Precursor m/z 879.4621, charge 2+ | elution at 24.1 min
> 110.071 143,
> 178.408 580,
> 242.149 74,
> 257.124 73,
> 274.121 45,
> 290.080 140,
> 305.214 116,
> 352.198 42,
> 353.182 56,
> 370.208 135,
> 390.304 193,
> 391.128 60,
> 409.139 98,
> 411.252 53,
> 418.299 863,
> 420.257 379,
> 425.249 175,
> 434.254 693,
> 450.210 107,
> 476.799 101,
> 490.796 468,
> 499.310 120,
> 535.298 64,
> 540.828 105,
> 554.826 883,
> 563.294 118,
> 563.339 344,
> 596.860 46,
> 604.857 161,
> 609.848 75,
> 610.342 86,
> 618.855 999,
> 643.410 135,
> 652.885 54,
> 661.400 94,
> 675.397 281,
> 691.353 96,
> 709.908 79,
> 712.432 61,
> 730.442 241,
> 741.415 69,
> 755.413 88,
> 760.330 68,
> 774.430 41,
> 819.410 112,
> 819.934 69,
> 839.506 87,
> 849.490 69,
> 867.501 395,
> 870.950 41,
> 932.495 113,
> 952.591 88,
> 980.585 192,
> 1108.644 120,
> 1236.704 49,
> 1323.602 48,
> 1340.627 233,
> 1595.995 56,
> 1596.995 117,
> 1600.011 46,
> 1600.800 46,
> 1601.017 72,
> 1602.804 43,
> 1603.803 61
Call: [TMTpro]-IPQSHIQQIC[Carbamidomethyl]ET, 0.99
Monoisotopic mass: 1756.9103 Da
Precursor error: -0.3 ppm
Explained intensity: 64%
Cleavages seen: 10 of 11
Measured neutral mass: 1756.910 Da
Specificity: one end was not made by the enzyme
Residues whose order the peaks leave open: P2-Q3
Fragment annotation:
- imm. H, 110.071
- int IQ, 242.149
- int QQ, 257.124
- int IC[Carbamidomethyl], 274.121
- int C[Carbamidomethyl]E, 290.080
- intact tag, 305.214
- int IQQ, 370.208
- a1+, 390.304
- y3-H2O+, 391.128
- y3+, 409.139
- b1+, 418.299
- int PQSH, 450.210
- b6++, 490.796
- b7++, 554.826
- int PQSHI, 563.294
- b8-H2O++, 609.848
- b8-NH3++, 610.342
- b8++, 618.855
- b3+, 643.410
- b9++, 675.397
- int PQSHIQ, 691.353
- b4-H2O+, 712.432
- b4+, 730.442
- b10++, 755.413
- y6-H2O+, 760.330
- b11++, 819.934
- a5+, 839.506
- b5-H2O+, 849.490
- b5+, 867.501
- precursor-NH3++, 870.950
- a6+, 952.591
- b6+, 980.585
- b7+, 1108.644
- b8+, 1236.704
- y11-NH3+, 1323.602
- y11+, 1340.627

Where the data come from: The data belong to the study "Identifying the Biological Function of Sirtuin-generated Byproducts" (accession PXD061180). The sample was sourced from Homo sapiens. Recorded for this sample: strain: HCT116; material: cell lysate; extract: soluble fraction after 48-58 °C heat gradient; multiplexed treatments: water control, O-acetyl-ADP-ribose, ADP-ribose, nicotinamide, NAD, AMP (1 mM each). The digest was prepared with trypsin. Setup: Orbitrap Fusion Lumos, HCD.